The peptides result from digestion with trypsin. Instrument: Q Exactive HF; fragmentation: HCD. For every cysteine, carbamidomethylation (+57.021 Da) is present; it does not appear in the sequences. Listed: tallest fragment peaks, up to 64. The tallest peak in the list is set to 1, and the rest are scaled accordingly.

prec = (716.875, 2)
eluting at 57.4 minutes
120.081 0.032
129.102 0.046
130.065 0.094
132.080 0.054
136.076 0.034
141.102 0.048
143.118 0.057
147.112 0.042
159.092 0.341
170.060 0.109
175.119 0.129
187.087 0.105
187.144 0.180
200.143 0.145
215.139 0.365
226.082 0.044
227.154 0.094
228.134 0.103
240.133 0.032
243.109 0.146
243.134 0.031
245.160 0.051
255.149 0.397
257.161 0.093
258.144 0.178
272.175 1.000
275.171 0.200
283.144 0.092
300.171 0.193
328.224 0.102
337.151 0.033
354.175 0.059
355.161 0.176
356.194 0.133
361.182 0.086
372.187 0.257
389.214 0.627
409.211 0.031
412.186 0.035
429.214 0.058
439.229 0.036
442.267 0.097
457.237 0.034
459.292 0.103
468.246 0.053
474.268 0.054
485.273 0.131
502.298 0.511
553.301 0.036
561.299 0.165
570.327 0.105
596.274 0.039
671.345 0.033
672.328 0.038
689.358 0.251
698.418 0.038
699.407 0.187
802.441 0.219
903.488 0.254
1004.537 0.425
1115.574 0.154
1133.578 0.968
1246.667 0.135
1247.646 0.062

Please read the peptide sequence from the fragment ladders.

The 2+ precursor at m/z 716.875 corresponds to a neutral mass of 1431.735 Da.

y ladder as read from the C-terminus, with water plus a proton (19.018) as the base:
y1 175.119: +156.101 = R
y? 361.182: +186.063 = a gap that fits W, or A + D, or E + G (order open)
y? 474.268: +113.086 = L/I
y? 561.299: +87.031 = S
y? 689.358: +128.059 = Q
y? 802.441: +113.083 = L/I
y? 903.488: +101.047 = T
y? 1004.537: +101.049 = T
y? 1133.578: +129.041 = E
y? 1246.667: +113.089 = L/I
Gap from the last y ion to MH+: 186.08 = W

b-ion ladder, read starting at the N-terminus, from a single proton (1.007):
b2 300.171: +299.164 = a gap that fits L/I + W (order open)
b3 429.214: +129.043 = E

What the steps support is WLETTLQSL{186.063}R; they leave the rest open. L is written for L/I.

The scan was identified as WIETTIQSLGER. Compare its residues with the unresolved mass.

186.063 = GE (calculated 186.064)
Total: 1431.736 Da calculated, 1431.735 Da from the precursor.

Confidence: 99%
Annotation:
159.092	immonium W
175.119	y1
187.144	internal-TI-CO
215.139	internal-TI
240.133	internal-SLG-H2O
243.134	internal-IE
258.144	internal-SLG
272.175	a2
300.171	b2
361.182	y3
429.214	b3
442.267	internal-IQSL
457.237	y4-NH3
474.268	y4
561.299	y5
671.345	y6-H2O
672.328	y6-NH3
689.358	y6
802.441	y7
903.488	y8
1004.537	y9
1115.574	y10-H2O
1133.578	y10
1246.667	y11